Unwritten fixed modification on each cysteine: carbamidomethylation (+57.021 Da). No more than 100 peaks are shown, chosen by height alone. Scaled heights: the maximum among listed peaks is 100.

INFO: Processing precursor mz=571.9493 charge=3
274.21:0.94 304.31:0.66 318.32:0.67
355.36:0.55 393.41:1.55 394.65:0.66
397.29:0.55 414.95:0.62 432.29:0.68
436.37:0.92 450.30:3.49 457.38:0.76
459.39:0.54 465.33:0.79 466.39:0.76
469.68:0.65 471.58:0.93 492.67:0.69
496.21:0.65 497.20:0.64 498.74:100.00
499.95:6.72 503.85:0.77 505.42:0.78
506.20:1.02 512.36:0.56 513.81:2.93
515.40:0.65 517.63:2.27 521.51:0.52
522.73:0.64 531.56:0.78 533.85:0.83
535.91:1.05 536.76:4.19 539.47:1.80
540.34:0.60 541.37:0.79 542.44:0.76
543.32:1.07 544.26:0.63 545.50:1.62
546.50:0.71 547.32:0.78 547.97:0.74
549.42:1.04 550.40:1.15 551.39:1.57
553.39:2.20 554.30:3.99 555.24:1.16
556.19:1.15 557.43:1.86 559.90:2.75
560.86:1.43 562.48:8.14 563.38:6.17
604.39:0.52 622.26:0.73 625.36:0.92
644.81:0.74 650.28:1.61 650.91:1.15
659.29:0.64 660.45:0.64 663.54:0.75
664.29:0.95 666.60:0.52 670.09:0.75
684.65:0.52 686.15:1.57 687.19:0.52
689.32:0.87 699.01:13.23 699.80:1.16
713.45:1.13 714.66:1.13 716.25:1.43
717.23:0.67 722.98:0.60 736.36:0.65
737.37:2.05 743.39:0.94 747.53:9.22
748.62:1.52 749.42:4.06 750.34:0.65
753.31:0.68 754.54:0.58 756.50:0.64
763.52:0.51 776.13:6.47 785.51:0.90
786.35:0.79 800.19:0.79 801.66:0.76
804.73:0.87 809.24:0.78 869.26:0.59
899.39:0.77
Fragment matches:
- y14^3, 498.74
- b10^2, 513.81
- y15^3, 517.63
- b11-18^2, 553.39
- b11^2, 562.48
- y13^2, 699.01
- y14^2, 747.53
- y15^2, 776.13
First choice: YGPPGEDGRPPPYGVR - high, 99%
Modifications: none | Formula: C77H112N22O23 | Mass error: -0.6 ppm | Intensity explained: 58% | Order not shown by the fragments: P4-P10, P12-R16

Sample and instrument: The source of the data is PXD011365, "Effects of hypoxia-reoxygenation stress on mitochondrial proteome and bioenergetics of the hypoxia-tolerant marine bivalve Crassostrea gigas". Material from Magallana gigas was analysed. Experimental condition: material: gill mitochondria; extract: phosphoprotein-enriched mitochondrial proteins. The peptides result from digestion with trypsin. Low-resolution MS/MS; allow 0.5 m/z on fragment masses.